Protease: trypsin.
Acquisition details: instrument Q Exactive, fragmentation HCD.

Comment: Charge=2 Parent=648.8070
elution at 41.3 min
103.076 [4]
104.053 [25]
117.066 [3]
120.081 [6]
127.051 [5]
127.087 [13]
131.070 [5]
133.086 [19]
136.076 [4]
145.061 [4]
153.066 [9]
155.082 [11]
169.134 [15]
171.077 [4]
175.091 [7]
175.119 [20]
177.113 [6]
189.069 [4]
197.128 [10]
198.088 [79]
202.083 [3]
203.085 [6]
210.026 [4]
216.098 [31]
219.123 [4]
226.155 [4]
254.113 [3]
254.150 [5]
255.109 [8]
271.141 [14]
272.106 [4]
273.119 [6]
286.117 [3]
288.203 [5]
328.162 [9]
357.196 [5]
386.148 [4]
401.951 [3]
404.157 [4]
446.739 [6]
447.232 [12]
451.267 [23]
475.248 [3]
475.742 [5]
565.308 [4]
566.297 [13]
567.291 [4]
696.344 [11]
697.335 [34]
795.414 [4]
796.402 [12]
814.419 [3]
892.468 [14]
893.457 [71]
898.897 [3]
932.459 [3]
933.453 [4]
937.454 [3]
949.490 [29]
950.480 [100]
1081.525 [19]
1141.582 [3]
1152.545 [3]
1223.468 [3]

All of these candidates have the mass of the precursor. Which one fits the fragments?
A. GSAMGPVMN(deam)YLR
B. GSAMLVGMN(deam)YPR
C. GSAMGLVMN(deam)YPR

A

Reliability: almost certain, 98%
Fragment matches: 175.12: y_1 | 288.20: y_2 | 451.27: y_3 | 566.30: y_4 | 697.34: y_5 | 796.40: y_6 | 893.46: y_7 | 447.23: y_7 2+ | 950.48: y_8 | 475.74: y_8 2+ | 1081.53: y_9 | 145.06: b_2 | 216.10: b_3 | 404.16: b_5 | 933.45: y_8-NH3 | 127.05: b_2-H2O | 198.09: b_3-H2O | 386.15: b_5-H2O | 117.07: a_2 | 127.09: int GP-CO | 155.08: int GP | 169.13: int PV-CO | 175.09: int AM-CO | 189.07: int MG | 197.13: int PV | 203.09: int AM | 254.15: int GPV | 104.05: immonium M | 136.08: immonium Y